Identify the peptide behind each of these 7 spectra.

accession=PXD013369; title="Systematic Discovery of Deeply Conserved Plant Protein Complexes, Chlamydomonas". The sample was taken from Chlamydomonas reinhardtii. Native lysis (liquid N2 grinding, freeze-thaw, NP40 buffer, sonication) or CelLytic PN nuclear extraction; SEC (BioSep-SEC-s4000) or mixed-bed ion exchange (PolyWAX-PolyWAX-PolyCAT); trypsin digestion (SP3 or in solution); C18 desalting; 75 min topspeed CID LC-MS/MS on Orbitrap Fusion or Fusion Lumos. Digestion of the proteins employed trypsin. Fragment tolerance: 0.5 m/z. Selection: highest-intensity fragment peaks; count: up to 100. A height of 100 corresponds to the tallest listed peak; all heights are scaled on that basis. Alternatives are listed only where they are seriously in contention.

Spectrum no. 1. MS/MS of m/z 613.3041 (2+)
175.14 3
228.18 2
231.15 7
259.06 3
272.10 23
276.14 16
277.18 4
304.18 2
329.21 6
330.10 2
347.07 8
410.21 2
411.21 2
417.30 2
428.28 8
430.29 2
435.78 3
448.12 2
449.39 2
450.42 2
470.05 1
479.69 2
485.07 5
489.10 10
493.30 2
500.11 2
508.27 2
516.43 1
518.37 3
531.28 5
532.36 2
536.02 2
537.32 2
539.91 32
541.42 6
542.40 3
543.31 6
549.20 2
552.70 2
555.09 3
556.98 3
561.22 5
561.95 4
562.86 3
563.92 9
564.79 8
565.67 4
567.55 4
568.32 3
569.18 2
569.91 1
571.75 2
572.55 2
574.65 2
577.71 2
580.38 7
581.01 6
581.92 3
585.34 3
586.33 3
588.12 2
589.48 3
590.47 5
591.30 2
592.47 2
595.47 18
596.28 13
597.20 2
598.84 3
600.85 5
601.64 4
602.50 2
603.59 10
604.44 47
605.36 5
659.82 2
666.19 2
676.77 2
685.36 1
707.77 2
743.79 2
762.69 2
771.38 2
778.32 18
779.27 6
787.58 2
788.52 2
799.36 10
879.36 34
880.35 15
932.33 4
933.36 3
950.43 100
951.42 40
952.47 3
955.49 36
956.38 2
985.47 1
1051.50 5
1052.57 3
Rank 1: FKATC[Carbamidomethyl]SNLER - 99%
Elemental formula: C51H84N16O17S
What each peak is: y1 (175.14), y2 (304.18), y4 (531.28), y6 (778.32), y7 (879.36), y8 (950.43), y9 2+ (539.91), b2 (276.14), b3 (347.07), b9 (1051.50), y8-H2O (932.33), b2-NH3 (259.06), b3-H2O (329.21), precursor-H2O 2+ (604.44), y4 13C (532.36), y6 13C (779.27), y7 13C (880.35), y8 13C (951.42), b9 13C (1052.57)

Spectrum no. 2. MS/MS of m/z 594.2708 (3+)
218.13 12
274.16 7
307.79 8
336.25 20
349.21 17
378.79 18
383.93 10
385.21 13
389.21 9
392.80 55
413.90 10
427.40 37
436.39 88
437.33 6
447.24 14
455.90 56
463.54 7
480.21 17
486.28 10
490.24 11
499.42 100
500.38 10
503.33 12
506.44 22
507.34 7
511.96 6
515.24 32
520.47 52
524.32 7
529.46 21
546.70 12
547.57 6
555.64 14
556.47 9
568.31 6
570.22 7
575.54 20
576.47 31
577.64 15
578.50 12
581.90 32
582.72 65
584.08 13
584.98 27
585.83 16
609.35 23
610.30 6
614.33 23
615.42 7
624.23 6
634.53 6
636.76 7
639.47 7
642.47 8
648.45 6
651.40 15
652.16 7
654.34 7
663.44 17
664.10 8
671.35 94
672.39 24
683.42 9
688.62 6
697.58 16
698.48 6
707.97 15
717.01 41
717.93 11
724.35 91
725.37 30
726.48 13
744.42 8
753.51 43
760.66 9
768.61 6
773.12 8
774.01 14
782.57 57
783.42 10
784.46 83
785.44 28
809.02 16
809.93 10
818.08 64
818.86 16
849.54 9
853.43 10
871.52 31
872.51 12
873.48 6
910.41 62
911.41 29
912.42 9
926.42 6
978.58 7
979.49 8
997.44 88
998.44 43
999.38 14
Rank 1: RAEEQGLSWDEMMAK - 99%
Elemental formula: C74H117N21O26S2
What each peak is: y2 (218.13), y3 (349.21), y4 (480.21), y5 (609.35), y6 (724.35), y7 (910.41), y7 2+ (455.90), y8 (997.44), y8 2+ (499.42), y11 2+ (648.45), b4 (486.28), b5 (614.33), b5 2+ (307.79), b6 (671.35), b6 2+ (336.25), b7 (784.46), b7 2+ (392.80), b8 (871.52), b8 2+ (436.39), b9 2+ (529.46), b11 2+ (651.40), b12 2+ (717.01), b13 2+ (782.57), b14 2+ (818.08), y11-H2O 2+ (639.47), b6-NH3 (654.34), b8-H2O (853.43), b8-H2O 2+ (427.40), b9-H2O 2+ (520.47), b11-H2O 2+ (642.47), b12-H2O 2+ (707.97), b14-H2O 2+ (809.02), y5 13C (610.30), b5 13C (615.42), b6 13C (672.39), y6 13C (725.37), b7 13C (785.44), b8 13C (872.51), y7 13C (911.41), y8 13C (998.44)

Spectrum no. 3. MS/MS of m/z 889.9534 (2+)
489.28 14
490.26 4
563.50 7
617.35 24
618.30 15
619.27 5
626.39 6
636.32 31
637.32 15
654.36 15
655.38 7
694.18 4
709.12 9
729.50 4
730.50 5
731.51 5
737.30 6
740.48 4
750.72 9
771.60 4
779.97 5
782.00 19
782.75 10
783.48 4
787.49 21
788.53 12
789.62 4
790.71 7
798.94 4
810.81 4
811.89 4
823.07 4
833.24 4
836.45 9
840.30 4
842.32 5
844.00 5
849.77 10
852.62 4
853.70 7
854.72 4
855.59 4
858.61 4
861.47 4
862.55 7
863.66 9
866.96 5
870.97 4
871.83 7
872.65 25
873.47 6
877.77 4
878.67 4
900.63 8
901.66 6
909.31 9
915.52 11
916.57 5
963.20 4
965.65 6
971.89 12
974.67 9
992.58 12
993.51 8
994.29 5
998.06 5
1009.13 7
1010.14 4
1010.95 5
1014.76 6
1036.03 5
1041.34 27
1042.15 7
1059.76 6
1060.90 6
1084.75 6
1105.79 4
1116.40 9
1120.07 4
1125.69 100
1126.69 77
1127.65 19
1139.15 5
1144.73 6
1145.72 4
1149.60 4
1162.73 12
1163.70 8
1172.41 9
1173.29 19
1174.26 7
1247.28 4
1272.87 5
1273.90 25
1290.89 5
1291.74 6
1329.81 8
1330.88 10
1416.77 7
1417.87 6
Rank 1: TGGFSGFPQLGIQWQR - 99%
Elemental formula: C82H119N23O22
What each peak is: y4 (617.35), y5 (730.50), y6 (787.49), y7 (900.63), y9 (1125.69), y11 (1329.81), y12 (1416.77), y12 2+ (709.12), y13 2+ (782.75), b7 (654.36), b10 (992.58), b12 (1162.73), b7-H2O (636.32), b9-H2O (861.47), b12-H2O (1144.73), a7 (626.39), y3 or b6-H2O (489.28), b7-H2O 13C (637.32), b7 13C (655.38), y6 13C (788.53), y7 13C (901.66), b10 13C (993.51), y9 13C (1126.69), b12 13C (1163.70), y12 13C (1417.87)

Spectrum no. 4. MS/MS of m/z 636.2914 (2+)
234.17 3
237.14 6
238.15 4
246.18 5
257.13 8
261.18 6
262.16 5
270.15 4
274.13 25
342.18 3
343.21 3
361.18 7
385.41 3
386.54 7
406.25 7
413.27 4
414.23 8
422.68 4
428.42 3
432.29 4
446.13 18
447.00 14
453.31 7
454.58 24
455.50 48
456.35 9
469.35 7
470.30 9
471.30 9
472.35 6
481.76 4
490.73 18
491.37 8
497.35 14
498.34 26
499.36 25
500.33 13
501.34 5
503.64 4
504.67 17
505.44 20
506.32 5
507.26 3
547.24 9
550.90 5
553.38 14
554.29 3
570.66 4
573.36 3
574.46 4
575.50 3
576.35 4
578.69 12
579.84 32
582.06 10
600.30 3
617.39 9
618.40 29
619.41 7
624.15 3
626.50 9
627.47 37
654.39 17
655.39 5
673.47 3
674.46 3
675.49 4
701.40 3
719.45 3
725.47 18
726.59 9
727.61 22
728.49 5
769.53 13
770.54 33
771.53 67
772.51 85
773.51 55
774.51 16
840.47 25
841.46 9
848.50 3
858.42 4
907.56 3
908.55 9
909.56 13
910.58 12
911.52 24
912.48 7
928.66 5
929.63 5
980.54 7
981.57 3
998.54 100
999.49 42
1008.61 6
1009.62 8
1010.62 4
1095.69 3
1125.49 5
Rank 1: LC[Carbamidomethyl]SADATFC[Carbamidomethyl]VK - 99%
Elemental formula: C53H86N14O18S2
What each peak is: y3 (406.25), y4 (553.38), y5 (654.39), y6 (725.47), y7 (840.47), y8 (911.52), y9 (998.54), y10 2+ (579.84), b2 (274.13), b3 (361.18), b4 (432.29), b5 (547.24), b6 (618.40), b7 (719.45), b10 (1125.49), y9-H2O (980.54), b3-H2O (343.21), b4-H2O (414.23), b6-H2O (600.30), b7-H2O (701.40), b8-H2O (848.50), precursor-H2O 2+ (627.47), y4 13C (554.29), b6 13C (619.41), y5 13C (655.39), y6 13C (726.59), y7 13C (841.46), y8 13C (912.48), y9 13C (999.49)

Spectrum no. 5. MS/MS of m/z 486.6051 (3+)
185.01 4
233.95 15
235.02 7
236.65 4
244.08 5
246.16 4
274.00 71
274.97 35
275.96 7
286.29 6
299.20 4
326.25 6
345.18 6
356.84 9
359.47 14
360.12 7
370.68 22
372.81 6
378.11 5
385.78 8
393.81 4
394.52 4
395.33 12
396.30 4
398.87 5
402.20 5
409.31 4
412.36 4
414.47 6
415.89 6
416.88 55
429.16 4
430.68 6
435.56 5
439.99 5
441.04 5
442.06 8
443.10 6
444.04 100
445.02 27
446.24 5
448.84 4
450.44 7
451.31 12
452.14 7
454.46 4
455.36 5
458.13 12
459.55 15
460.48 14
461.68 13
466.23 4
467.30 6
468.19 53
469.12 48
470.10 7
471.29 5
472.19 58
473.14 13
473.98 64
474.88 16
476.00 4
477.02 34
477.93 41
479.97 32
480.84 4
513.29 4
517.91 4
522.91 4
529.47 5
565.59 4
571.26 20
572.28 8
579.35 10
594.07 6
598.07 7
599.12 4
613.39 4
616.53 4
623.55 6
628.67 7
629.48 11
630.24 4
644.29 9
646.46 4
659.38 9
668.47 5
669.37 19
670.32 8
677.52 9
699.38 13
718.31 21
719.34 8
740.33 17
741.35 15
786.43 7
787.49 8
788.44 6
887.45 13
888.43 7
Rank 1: DGVKPTAAFVPLDK - 99%
Elemental formula: C67H108N16O20
What each peak is: y4 (472.19), y5 (571.26), y6 (718.31), y7 2+ (395.33), y8 2+ (430.68), b7 (669.37), b8 (740.33), b8 2+ (370.68), b9 (887.45), b9 2+ (444.04), y4 13C (473.14), y5 13C (572.28), b7 13C (670.32), y6 13C (719.34), b9 13C (888.43)

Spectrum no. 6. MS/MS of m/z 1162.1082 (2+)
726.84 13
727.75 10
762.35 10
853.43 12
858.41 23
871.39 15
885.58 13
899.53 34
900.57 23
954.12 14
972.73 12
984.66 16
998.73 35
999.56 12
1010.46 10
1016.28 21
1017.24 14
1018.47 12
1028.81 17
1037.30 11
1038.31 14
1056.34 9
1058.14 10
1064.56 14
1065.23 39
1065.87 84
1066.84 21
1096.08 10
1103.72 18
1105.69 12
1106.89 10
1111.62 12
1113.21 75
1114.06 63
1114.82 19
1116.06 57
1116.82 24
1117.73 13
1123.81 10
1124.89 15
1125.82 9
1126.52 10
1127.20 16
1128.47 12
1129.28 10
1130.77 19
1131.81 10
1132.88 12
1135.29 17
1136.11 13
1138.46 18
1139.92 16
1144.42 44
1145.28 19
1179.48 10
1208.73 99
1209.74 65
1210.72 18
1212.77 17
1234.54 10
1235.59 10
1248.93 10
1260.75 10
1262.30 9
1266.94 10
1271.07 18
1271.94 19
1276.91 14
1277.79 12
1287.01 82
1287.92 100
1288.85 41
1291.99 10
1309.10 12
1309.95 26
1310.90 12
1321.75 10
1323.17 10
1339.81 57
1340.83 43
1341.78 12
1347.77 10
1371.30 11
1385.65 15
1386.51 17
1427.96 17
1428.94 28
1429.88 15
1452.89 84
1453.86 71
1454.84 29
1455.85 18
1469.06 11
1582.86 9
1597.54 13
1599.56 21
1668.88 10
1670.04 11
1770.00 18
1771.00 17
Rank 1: VIDLITSEIMPLVHEC[Carbamidomethyl]GLAGR - 99%
Elemental formula: C101H171N27O31S2
What each peak is: y7 (762.35), y8 (899.53), y10 (1111.62), y11 (1208.73), y12 (1339.81), y13 (1452.89), y15 (1668.88), y16 (1770.00), y16 2+ (885.58), y19 2+ (1056.34), b9 (984.66), b11 (1212.77), y12-H2O (1321.75), y9 or y18 2+ (998.73), y8 13C (900.57), y11 13C (1209.74), y12 13C (1340.83), y13 13C (1453.86), y15 13C (1670.04), y16 13C (1771.00)

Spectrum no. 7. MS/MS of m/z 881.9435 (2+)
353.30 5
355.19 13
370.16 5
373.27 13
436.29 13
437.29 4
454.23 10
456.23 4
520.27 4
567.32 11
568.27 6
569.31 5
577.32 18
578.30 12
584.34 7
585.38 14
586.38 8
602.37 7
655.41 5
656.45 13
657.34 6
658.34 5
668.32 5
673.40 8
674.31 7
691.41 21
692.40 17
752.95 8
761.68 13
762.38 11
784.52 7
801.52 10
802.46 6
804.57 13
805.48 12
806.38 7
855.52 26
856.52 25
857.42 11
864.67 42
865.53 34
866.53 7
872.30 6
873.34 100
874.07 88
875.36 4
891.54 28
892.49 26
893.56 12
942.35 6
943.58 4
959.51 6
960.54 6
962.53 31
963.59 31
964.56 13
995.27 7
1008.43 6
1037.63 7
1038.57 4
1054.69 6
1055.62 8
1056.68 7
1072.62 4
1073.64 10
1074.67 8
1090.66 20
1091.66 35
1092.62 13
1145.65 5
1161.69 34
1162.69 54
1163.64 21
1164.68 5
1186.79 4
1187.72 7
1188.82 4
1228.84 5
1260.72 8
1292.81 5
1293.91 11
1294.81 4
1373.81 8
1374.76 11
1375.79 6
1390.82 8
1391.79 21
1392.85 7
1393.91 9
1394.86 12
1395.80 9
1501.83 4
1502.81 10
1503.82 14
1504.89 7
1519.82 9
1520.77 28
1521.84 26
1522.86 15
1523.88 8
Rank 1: QIQTMAQASLNGFEPK - 99%
Elemental formula: C76H123N21O25S
What each peak is: y3 (373.27), y4 (520.27), y5 (577.32), y6 (691.41), y7 (804.57), y8 (891.54), y9 (962.53), y10 (1090.66), y11 (1161.69), y12 (1292.81), y14 (1521.84), y14 2+ (761.68), b3 (370.16), b5 (602.37), b6 (673.40), b7 (801.52), b9 (959.51), b11 (1186.79), b13 (1390.82), b14 (1519.82), y3-H2O (355.19), y10-NH3 (1073.64), y14-H2O (1503.82), b3-NH3 (353.30), b4-NH3 (454.23), b5-H2O (584.34), b5-NH3 (585.38), b6-H2O (655.41), b6-NH3 (656.45), b7-NH3 (784.52), b8-NH3 (855.52), b10-H2O (1054.69), b10-NH3 (1055.62), b13-NH3 (1373.81), b14-H2O (1501.83), b14-NH3 (1502.81), precursor-H2O 2+ (873.34), b6-NH3 13C (657.34), b7 13C (802.46), b10-NH3 13C (1056.68), y10-NH3 13C (1074.67), y14-H2O 13C (1504.89), y14 13C (1522.86)